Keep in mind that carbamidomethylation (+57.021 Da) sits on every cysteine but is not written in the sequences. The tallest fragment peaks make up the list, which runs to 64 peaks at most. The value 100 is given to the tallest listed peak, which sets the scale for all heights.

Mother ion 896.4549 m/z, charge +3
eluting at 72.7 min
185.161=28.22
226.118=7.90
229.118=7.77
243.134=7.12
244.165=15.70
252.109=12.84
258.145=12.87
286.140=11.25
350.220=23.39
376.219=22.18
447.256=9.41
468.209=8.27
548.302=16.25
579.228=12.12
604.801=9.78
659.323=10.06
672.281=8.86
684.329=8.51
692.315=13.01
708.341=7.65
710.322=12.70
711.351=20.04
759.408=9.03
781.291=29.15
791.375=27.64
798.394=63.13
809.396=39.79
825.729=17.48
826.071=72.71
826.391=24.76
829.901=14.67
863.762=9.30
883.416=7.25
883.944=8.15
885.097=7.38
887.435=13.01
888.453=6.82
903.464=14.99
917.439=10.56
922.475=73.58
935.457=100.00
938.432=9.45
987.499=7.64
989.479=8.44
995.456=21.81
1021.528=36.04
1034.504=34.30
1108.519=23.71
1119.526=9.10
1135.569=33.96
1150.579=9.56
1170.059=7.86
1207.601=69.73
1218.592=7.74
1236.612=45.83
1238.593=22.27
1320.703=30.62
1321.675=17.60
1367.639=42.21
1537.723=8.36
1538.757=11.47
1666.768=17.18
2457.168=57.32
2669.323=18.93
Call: VIHD[Dehydrated]NFTIVEGLMTTVHSYTATQK (0.80)
Assigned peaks: internal VE (229.118), y(2)-NH3 (258.145), internal VEG (286.140), b(3) (350.220), y(3) (376.219), y(4) (447.256), y(5) (548.302), y(12)^2 (684.329), b(6) (708.341), b(7)-H2O (791.375), y(7) (798.394), b(7) (809.396), y(22)^3 (825.729), y(8)-H2O (917.439), b(8) (922.475), y(8) (935.457), b(9) (1021.528), y(10) (1135.569), b(10) (1150.579), b(11) (1207.601), y(11)-H2O (1218.592), y(11) (1236.612), b(12) (1320.703), y(12) (1367.639), y(22)-H2O (2457.168)

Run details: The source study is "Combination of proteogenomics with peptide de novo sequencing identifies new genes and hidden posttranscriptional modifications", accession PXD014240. Sample species: Sordaria macrospora. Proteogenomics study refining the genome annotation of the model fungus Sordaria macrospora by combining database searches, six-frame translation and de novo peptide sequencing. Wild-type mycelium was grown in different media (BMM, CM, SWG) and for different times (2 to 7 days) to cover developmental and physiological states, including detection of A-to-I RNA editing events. The sample: strain: R19027 (wild type); genotype: wild type; genome: PRJNA391581; material: mycelium; time: 7 days; medium: BMM liquid medium; method: trypsin digestion, pH 8. Proteins were digested with trypsin.